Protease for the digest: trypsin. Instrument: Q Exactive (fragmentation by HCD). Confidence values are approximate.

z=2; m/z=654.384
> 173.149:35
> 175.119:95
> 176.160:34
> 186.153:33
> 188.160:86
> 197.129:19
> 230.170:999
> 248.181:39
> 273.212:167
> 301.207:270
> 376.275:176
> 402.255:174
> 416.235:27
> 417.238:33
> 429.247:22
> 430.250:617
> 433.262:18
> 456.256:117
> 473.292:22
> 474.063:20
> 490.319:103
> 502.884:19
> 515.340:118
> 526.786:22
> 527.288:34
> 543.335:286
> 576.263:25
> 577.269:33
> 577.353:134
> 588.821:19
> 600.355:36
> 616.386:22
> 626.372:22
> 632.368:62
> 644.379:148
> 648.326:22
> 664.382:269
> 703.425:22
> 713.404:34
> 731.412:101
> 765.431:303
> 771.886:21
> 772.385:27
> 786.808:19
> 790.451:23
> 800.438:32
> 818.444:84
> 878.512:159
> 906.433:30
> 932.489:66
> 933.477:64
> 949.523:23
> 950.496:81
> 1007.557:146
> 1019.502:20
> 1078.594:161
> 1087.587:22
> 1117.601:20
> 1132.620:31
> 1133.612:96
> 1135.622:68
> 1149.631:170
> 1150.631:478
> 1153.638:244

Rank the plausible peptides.
[+229.1629]-AEITSSNK[+229.1629] - almost certain

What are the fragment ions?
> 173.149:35 ?
> 175.119:95 ?
> 176.160:34 ?
> 186.153:33 ?
> 188.160:86 ?
> 197.129:19 ?
> 230.170:999 whole tag
> 248.181:39 ?
> 273.212:167 a1
> 301.207:270 b1
> 376.275:176 y1
> 402.255:174 a2
> 416.235:27 ?
> 417.238:33 ?
> 429.247:22 ?
> 430.250:617 b2
> 433.262:18 ?
> 456.256:117 ?
> 473.292:22 y2-NH3
> 474.063:20 ?
> 490.319:103 y2
> 502.884:19 ?
> 515.340:118 a3
> 526.786:22 ?
> 527.288:34 ?
> 543.335:286 b3
> 576.263:25 ?
> 577.269:33 ?
> 577.353:134 y3
> 588.821:19 ?
> 600.355:36 ?
> 616.386:22 a4
> 626.372:22 b4-H2O
> 632.368:62 ?
> 644.379:148 b4
> 648.326:22 ?
> 664.382:269 y4
> 703.425:22 ?
> 713.404:34 b5-H2O
> 731.412:101 b5
> 765.431:303 y5
> 771.886:21 ?
> 772.385:27 ?
> 786.808:19 ?
> 790.451:23 a6
> 800.438:32 b6-H2O
> 818.444:84 b6
> 878.512:159 y6
> 906.433:30 ?
> 932.489:66 b7
> 933.477:64 ?
> 949.523:23 ?
> 950.496:81 ?
> 1007.557:146 y7
> 1019.502:20 ?
> 1078.594:161 ?
> 1087.587:22 ?
> 1117.601:20 ?
> 1132.620:31 ?
> 1133.612:96 ?
> 1135.622:68 ?
> 1149.631:170 ?
> 1150.631:478 ?
> 1153.638:244 ?

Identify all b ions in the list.
b1, b2, b3, b4, b5, b6 and b7.

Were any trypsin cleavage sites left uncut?
None present.

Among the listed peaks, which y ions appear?
y1, y2, y3, y4, y5, y6 and y7.